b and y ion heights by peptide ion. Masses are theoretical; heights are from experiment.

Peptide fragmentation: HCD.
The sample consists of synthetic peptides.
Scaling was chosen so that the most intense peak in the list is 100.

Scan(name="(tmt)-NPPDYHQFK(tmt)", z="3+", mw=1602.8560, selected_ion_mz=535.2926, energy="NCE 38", masses=np.array([326.205, 344.213, 376.276, 394.734, 441.266, 476.266, 477.238, 523.344, 541.267, 630.832, 651.403, 653.346, 816.409, 953.468, 1163.605]), heights=np.array([1, 60, 42, 17, 8, 6, 7, 73, 5, 13, 53, 100, 42, 3, 1]), ion=["y3(2+)", "b1", "y1", "y4(2+)", "b2", "y5(2+)", "b6(2+)", "y2", "b7(2+)", "y8(2+)", "y3", "b4", "b5", "b6", "y7"])

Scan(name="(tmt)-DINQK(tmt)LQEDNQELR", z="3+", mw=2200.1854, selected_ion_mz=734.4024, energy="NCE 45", masses=np.array([175.119, 288.203, 345.197, 417.246, 458.281, 529.324, 545.304, 572.324, 585.866, 649.895, 659.347, 700.383, 714.417, 751.412, 771.930, 774.374, 828.951, 903.417, 1031.475, 1144.559]), heights=np.array([73, 58, 100, 5, 22, 28, 5, 26, 9, 7, 49, 17, 3, 2, 6, 9, 2, 2, 5, 6]), ion=["y1", "y2", "b1", "y3", "b2", "b5(2+)", "y4", "b3", "b6(2+)", "b7(2+)", "y5", "b4", "b8(2+)", "y10(2+)", "b9(2+)", "y6", "b10(2+)", "y7", "y8", "y9"])

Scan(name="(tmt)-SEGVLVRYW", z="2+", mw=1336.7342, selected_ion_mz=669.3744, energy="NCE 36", masses=np.array([205.097, 317.202, 368.160, 418.245, 446.245, 485.798, 503.266, 524.262, 567.329, 602.335, 623.330, 715.419, 736.414, 814.487, 835.482, 892.504, 1021.547]), heights=np.array([13, 14, 20, 11, 18, 66, 22, 6, 12, 82, 7, 100, 10, 42, 5, 49, 19]), ion=["y1", "b1", "y2", "y6(2+)", "b2", "b7(2+)", "b3", "y3", "b8(2+)", "b4", "y4", "b5", "y5", "b6", "y6", "y7", "y8"])

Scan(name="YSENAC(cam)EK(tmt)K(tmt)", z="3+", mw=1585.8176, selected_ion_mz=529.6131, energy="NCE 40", masses=np.array([251.103, 367.270, 376.276, 431.792, 511.807, 547.326, 604.347, 668.868, 712.384]), heights=np.array([25, 52, 64, 58, 100, 74, 69, 34, 53]), ion=["b2", "y2(2+)", "y1", "y3(2+)", "y4(2+)", "y5(2+)", "y6(2+)", "y7(2+)", "y8(2+)"])

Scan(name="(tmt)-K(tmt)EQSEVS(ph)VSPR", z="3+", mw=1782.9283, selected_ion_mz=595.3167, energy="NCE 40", masses=np.array([175.119, 272.172, 294.218, 358.739, 359.204, 422.768, 458.272, 466.284, 530.806, 580.340]), heights=np.array([100, 59, 7, 34, 17, 18, 19, 12, 55, 21]), ion=["y1", "y2", "b1(2+)", "b2(2+)", "y3", "b3(2+)", "y4", "b4(2+)", "b5(2+)", "b6(2+)"])

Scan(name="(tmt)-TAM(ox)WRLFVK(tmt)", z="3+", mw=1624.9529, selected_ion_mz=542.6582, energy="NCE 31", masses=np.array([331.218, 376.276, 402.255, 446.239, 446.303, 475.344, 502.781, 539.342, 549.290, 576.315, 612.860, 622.413, 625.849, 648.378, 1250.692]), heights=np.array([17, 100, 22, 61, 6, 83, 6, 28, 61, 6, 6, 94, 17, 22, 6]), ion=["b1", "y1", "b2", "b5(2+)", "y5(2+)", "y2", "b6(2+)", "y6(2+)", "b3", "b7(2+)", "y7(2+)", "y3", "b8(2+)", "y8(2+)", "b8"])

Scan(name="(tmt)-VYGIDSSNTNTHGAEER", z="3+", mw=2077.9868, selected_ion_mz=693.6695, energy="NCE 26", masses=np.array([175.119, 304.162, 329.239, 349.664, 400.188, 457.210, 504.241, 507.734, 549.323, 561.263, 564.755, 608.271, 651.787, 662.407, 698.322, 759.873, 777.434, 799.369, 864.466, 875.885, 888.424, 913.412, 951.498, 952.945, 1014.460, 1065.541, 1381.680]), heights=np.array([43, 71, 14, 43, 29, 29, 14, 29, 14, 100, 29, 14, 71, 14, 71, 29, 71, 43, 14, 14, 86, 43, 29, 29, 29, 29, 14]), ion=["y1", "y2", "b1", "y6(2+)", "y7(2+)", "y8(2+)", "y4", "y9(2+)", "b3", "y5", "y10(2+)", "y11(2+)", "y12(2+)", "b4", "y6", "b12(2+)", "b5", "y7", "b6", "y16(2+)", "b15(2+)", "y8", "b7", "b16(2+)", "y9", "b8", "b11"])

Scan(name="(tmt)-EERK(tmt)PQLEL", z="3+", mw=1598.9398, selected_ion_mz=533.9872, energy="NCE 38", masses=np.array([132.102, 261.145, 322.682, 359.213, 374.229, 478.803, 488.255, 501.311, 549.837, 556.853, 599.340, 613.867, 621.374, 644.357, 670.409, 734.930, 956.598]), heights=np.array([54, 17, 37, 79, 4, 62, 37, 79, 83, 46, 33, 21, 100, 21, 8, 12, 8]), ion=["y1", "y2", "b3(2+)", "b1", "y3", "y6(2+)", "b2", "b4(2+)", "b5(2+)", "y7(2+)", "y5", "b6(2+)", "y8(2+)", "b3", "b7(2+)", "b8(2+)", "y6"])